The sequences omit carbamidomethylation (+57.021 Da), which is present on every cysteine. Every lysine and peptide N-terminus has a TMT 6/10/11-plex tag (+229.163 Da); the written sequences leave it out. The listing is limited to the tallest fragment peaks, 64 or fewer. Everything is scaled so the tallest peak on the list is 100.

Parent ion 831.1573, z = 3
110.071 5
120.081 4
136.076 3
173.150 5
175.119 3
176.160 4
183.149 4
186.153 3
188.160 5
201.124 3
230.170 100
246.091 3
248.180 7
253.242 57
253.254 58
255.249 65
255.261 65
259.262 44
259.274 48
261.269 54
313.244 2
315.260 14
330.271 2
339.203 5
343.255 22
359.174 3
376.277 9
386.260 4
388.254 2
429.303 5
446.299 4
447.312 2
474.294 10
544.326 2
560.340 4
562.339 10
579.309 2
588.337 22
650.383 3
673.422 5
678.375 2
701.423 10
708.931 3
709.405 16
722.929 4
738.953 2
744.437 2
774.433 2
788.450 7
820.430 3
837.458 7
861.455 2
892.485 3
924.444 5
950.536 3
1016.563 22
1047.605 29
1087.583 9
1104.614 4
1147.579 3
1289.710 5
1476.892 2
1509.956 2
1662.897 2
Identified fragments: 376.277 = y1, 562.339 = y3, 709.405 = y4, 837.458 = y5, 950.536 = y6, 1047.605 = y7, 343.255 = b1, 474.294 = b2, 588.337 = b3, 701.423 = b4, 788.450 = b5, 1016.563 = b7, 1087.583 = b8, 722.929 = b9^2, 544.326 = y3-H2O, 820.430 = y5-NH3, 315.260 = a1, 446.299 = a2, 560.340 = a3, 673.422 = a4, 339.203 = internal-PLQ, 359.174 = internal-MNI, 120.081 = imm F, 230.170 = cleaved tag
Proposed sequence: LMNISIDAKPLQFGEK (toss-up, 50%); else LMNISLDAKPLQFGEK (toss-up, 50%)

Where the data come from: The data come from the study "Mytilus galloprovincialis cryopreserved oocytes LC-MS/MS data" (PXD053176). The sample material stems from Mytilus galloprovincialis. Recorded for this sample: material: oocytes; multiplexed conditions: seawater control, DMSO 1.5 M, ethylene glycol 1.5 M, each cryoprotectant with flash freezing or monitored slow freezing; fraction: 8. enzyme=trypsin. The experiment used LTQ Orbitrap Elite as its mass spectrometer.